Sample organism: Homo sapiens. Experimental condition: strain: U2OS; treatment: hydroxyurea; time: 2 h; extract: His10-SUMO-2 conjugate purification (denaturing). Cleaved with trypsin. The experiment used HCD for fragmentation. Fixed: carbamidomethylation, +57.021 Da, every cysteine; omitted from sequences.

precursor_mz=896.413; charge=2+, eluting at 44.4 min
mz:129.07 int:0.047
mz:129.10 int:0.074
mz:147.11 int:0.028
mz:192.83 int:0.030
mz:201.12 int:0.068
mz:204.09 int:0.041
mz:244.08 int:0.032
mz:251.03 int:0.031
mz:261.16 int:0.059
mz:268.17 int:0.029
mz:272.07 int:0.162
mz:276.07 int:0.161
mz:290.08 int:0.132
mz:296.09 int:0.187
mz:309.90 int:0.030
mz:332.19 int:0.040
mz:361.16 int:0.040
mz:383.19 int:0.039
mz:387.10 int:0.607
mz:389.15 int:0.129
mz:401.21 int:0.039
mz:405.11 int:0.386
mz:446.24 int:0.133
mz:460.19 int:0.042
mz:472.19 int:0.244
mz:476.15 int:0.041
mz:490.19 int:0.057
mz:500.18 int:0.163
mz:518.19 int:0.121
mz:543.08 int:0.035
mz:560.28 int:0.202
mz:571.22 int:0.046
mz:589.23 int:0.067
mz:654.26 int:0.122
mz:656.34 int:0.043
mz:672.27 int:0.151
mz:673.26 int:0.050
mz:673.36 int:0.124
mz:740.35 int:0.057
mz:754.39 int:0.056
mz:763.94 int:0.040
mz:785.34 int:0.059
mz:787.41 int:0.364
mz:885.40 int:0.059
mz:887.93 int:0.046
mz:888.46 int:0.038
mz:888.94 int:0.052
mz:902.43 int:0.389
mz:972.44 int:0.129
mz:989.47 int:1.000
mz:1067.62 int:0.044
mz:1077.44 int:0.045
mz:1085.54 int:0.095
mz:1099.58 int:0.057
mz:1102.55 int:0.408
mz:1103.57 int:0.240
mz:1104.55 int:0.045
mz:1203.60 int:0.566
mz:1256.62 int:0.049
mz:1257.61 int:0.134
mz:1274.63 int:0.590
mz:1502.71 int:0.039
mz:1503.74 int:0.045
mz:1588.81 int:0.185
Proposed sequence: ECDIATLSN[Deamidated]NLNNANK
Reliability: likely
Alternative assignments: ECDIATLSNN[Deamidated]LNNANK (unlikely)
Positional isomers that this scan does not fully resolve.
From protein: E3 ubiquitin-protein ligase Topors (TOPORS, Q9NS56)
Location: 965-980
Species: Homo sapiens
Labelled peaks for the first candidate:
mz:129.07 int:0.047 [n/a]
mz:129.10 int:0.074 [y1-H2O]
mz:147.11 int:0.028 [y1]
mz:192.83 int:0.030 [n/a]
mz:201.12 int:0.068 [int(LS)]
mz:204.09 int:0.041 [n/a]
mz:244.08 int:0.032 [n/a]
mz:251.03 int:0.031 [n/a]
mz:261.16 int:0.059 [y2]
mz:268.17 int:0.029 [n/a]
mz:272.07 int:0.162 [b2-H2O]
mz:276.07 int:0.161 [int(CD)]
mz:290.08 int:0.132 [b2]
mz:296.09 int:0.187 [n/a]
mz:309.90 int:0.030 [n/a]
mz:332.19 int:0.040 [y3]
mz:361.16 int:0.040 [n/a]
mz:383.19 int:0.039 [n/a]
mz:387.10 int:0.607 [b3-H2O]
mz:389.15 int:0.129 [int(CDI)]
mz:401.21 int:0.039 [n/a]
mz:405.11 int:0.386 [b3]
mz:446.24 int:0.133 [y4]
mz:460.19 int:0.042 [int(CDIA)]
mz:472.19 int:0.244 [n/a]
mz:476.15 int:0.041 [n/a]
mz:490.19 int:0.057 [n/a]
mz:500.18 int:0.163 [b4-H2O]
mz:518.19 int:0.121 [b4]
mz:543.08 int:0.035 [n/a]
mz:560.28 int:0.202 [y5]
mz:571.22 int:0.046 [b5-H2O]
mz:589.23 int:0.067 [b5]
mz:654.26 int:0.122 [n/a]
mz:656.34 int:0.043 [y6-NH3]
mz:672.27 int:0.151 [b6-H2O]
mz:673.26 int:0.050 [n/a]
mz:673.36 int:0.124 [y6]
mz:740.35 int:0.057 [n/a]
mz:754.39 int:0.056 [n/a]
mz:763.94 int:0.040 [n/a]
mz:785.34 int:0.059 [b7-H2O]
mz:787.41 int:0.364 [y7]
mz:885.40 int:0.059 [y8-NH3]
mz:887.93 int:0.046 [n/a]
mz:888.46 int:0.038 [n/a]
mz:888.94 int:0.052 [n/a]
mz:902.43 int:0.389 [y8]
mz:972.44 int:0.129 [y9-NH3]
mz:989.47 int:1.000 [y9]
mz:1067.62 int:0.044 [n/a]
mz:1077.44 int:0.045 [n/a]
mz:1085.54 int:0.095 [n/a]
mz:1099.58 int:0.057 [n/a]
mz:1102.55 int:0.408 [y10]
mz:1103.57 int:0.240 [n/a]
mz:1104.55 int:0.045 [n/a]
mz:1203.60 int:0.566 [y11]
mz:1256.62 int:0.049 [y12-H2O]
mz:1257.61 int:0.134 [y12-NH3]
mz:1274.63 int:0.590 [y12]
mz:1502.71 int:0.039 [n/a]
mz:1503.74 int:0.045 [n/a]
mz:1588.81 int:0.185 [n/a]